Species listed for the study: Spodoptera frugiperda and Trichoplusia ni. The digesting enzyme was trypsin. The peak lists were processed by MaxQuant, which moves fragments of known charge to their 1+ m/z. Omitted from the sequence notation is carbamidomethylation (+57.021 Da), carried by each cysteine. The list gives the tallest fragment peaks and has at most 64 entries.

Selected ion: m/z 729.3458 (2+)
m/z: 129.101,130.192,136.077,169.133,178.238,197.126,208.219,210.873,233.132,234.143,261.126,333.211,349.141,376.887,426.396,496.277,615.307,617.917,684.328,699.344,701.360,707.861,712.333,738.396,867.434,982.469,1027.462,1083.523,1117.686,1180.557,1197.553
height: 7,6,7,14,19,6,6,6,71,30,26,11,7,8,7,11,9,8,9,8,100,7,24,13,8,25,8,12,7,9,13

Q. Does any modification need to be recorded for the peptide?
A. Modified: yes (oxidation on M1 and deamidation on N5).

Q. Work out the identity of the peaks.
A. y2 +SK (234.143); y3 +V (333.211); y4 +Y (496.277); y6 +EL (738.396); y7 +E (867.434); y8 +N(deam) (982.469); y9 +T (1083.523); y10 +N (1197.553); b2 +M(ox)L (261.126); y1-H2O (129.101); y10-NH3 (1180.557); b2-CH4SO (197.126); a2 (233.132); imm Y (136.077)

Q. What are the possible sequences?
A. M(ox)LNTN(deam)EELYVSK (secure, 98%)

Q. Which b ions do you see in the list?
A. b2.

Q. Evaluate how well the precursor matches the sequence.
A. The expected m/z is 729.3451, making the error +1.0 ppm.

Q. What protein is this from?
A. Antichymotrypsin-2-like isoform X1 (LOC113492637, A0A7E5VCJ0, Trichoplusia ni), residues 341 to 352.